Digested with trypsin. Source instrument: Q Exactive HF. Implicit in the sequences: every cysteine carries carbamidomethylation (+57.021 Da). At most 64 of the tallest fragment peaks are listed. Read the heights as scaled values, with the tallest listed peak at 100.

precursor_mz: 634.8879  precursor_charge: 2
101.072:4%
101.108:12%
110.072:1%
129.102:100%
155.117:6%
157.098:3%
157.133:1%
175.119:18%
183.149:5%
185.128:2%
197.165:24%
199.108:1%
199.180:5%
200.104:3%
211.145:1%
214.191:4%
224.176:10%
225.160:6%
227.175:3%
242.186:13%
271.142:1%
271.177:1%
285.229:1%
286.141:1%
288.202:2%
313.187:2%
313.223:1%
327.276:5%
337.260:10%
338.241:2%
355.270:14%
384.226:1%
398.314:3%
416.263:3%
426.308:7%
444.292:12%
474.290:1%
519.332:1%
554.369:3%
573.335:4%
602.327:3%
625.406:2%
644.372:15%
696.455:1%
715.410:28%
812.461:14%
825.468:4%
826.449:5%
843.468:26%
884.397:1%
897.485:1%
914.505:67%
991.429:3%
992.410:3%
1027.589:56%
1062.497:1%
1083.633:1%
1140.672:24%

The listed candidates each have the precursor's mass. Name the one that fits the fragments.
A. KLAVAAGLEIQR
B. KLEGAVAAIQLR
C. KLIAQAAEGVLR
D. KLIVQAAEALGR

Option C: KLIAQAAEGVLR.

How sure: 99%
Assignments: y1 +R (175.119), y2 +L (288.202), y4 +GV (444.292), y5 +E (573.335), y6 +A (644.372), y7 +A (715.410), y8 +Q (843.468), y9 +A (914.505), y10 +I (1027.589), y11 +L (1140.672), b2 +KL (242.186), b3 +I (355.270), b4 +A (426.308), b5 +Q (554.369), b6 +A (625.406), y2-NH3 (271.177), y8-NH3 (826.449), y9-NH3 (897.485), b2-H2O (224.176), b2-NH3 (225.160), b3-H2O (337.260), b3-NH3 (338.241), a1 (101.108), a2 (214.191), a3 (327.276), a4 (398.314), int GV-CO (129.102), int GV (157.098), int IA-CO (157.133), int IA (185.128), int LI-CO (199.180), int AQ (200.104), int LI (227.175), int AQA (271.142), int EGV (286.141), int IAQ (313.187), int IAQA (384.226), imm(Q) (101.072)